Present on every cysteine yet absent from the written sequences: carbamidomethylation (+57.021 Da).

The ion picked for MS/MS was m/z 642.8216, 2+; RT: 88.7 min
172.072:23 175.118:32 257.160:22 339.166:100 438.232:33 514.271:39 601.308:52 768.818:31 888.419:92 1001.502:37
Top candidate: (-17.03)-QVQVM(+15.99)VSGPGAGR [0.90]
Modified residues: cyclisation to pyroglutamate on the N-terminus and oxidation on M5
Monoisotopic mass: 1283.6292 Da
Share of listed intensity explained: 56%
Ions assigned:
175.12: y1
514.27: y6
601.31: y7
339.17: b3
438.23: b4

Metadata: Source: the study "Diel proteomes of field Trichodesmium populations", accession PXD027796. Hand-picked colonies rinsed in filtered seawater, collected on 0.2 µm filters and flash frozen; SDS protein extraction, tube-gel trypsin digestion; 4 h C18 nanoLC gradient on a Q Exactive HF, MS1 m/z 380-1280, data-dependent acquisition. Digestion enzyme: trypsin. The experiment used Q Exactive HF as its mass spectrometer.